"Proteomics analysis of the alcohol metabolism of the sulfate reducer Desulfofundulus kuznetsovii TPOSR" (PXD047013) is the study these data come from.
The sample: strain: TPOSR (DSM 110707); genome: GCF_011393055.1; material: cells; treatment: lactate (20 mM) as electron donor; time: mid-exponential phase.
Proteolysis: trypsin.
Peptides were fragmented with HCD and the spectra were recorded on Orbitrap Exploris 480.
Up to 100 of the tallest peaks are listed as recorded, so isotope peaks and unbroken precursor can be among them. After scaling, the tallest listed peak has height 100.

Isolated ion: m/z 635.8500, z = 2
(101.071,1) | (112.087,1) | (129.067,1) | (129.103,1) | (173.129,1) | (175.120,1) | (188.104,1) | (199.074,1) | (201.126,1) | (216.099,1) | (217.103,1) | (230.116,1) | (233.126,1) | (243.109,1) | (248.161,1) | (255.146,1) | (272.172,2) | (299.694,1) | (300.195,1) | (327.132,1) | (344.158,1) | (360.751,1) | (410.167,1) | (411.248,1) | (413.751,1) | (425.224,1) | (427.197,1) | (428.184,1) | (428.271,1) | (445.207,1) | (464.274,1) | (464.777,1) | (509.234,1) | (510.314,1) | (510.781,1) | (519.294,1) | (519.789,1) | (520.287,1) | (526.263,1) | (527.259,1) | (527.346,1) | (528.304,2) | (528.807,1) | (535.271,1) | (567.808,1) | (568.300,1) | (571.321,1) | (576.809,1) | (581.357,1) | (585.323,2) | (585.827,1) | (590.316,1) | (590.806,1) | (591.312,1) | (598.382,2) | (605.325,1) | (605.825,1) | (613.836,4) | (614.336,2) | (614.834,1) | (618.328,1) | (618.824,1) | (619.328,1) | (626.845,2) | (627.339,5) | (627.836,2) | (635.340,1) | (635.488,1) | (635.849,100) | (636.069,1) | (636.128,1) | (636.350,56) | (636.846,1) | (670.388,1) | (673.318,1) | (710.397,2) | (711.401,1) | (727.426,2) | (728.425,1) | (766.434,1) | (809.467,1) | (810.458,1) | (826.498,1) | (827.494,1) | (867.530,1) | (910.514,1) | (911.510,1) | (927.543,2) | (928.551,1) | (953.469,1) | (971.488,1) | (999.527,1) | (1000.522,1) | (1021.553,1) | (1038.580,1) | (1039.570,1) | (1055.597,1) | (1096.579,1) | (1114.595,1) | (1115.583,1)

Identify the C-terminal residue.
The residue is arginine (R).

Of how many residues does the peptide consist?
It has 11 residues.

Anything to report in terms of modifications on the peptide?
No.

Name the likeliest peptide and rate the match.
- TNQTVEAVRPR: confident, 99%

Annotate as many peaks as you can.
m/z 635.849: precursor++
m/z 636.350: precursor++ 13C
m/z 627.339: precursor-NH3++
m/z 727.426: y6+
m/z 598.382: y5+
m/z 627.836: precursor-NH3++ 13C
m/z 626.845: precursor-H2O++
m/z 528.304: y9++
m/z 927.543: y8+
m/z 710.397: y6-NH3+
m/z 272.172: y2+
m/z 585.323: y10++
m/z 826.498: y7+
m/z 910.514: y8-NH3+
m/z 216.099: b2+
m/z 809.467: y7-NH3+
m/z 999.527: b9+
m/z 581.357: y5-NH3+
m/z 101.071: Imm-Q
m/z 528.807: y9++ 13C
m/z 344.158: b3+
m/z 445.207: b4+
m/z 928.551: y8+ 13C
m/z 519.789: y9-NH3++
m/z 1038.580: y9-NH3+
m/z 411.248: y3-NH3+
m/z 464.274: y8++
m/z 175.120: y1+
m/z 526.263: b5-H2O+
m/z 427.197: b4-H2O+
m/z 576.809: y10-NH3++
m/z 585.827: y10++ 13C
m/z 728.425: y6+ 13C
m/z 711.401: y6-NH3+ 13C
m/z 510.314: y4-NH3+
m/z 428.271: y3+
m/z 1055.597: y9+
m/z 1096.579: b10+
m/z 428.184: b4-NH3+
m/z 299.694: y5++
m/z 1000.522: b9+ 13C
m/z 527.346: y4+
m/z 413.751: y7++
m/z 327.132: b3-NH3+
m/z 911.510: y8-NH3+ 13C
m/z 243.109: int(NQ)
m/z 201.126: int(TV)
m/z 464.777: y8++ 13C
m/z 173.129: int(TV-CO)
m/z 199.074: b2-NH3+
m/z 673.318: b6+
m/z 230.116: int(QT)
m/z 519.294: y9-H2O++
m/z 188.104: a2+
m/z 520.287: y9-NH3++ 13C
m/z 300.195: y5++ 13C
m/z 217.103: b2+ 13C
m/z 255.146: y2-NH3+
m/z 112.087: Imm-R-NH3

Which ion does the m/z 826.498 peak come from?
It is y7+ at m/z 826.498: the last 7 residues (VEAVRPR), charge 1+.

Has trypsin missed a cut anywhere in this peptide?
Missed cleavages: none.

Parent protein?
3'-phosphate/5'-hydroxy nucleic acid ligase (SAMN02745219_00991, A0A1M6DNX5, Desulfofundulus thermosubterraneus), residues 81 to 91.